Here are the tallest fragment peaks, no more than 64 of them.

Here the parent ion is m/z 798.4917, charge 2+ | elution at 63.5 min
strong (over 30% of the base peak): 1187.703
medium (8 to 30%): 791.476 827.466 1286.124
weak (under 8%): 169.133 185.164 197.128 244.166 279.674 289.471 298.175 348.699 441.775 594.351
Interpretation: LVPVPSIVTVFTVPK
Match confidence: low, 60%
Observed mass: 1594.969 Da
Peaks accounted for: y11 = 1187.703; y7 = 791.476; y11^2+ = 594.351; internal VP-28 = 169.133; internal VP = 197.128; internal PSI = 298.175; y2 = 244.166; a2 = 185.164

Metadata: The protease used was trypsin. The mass spectrometer used for acquisition was Q Exactive.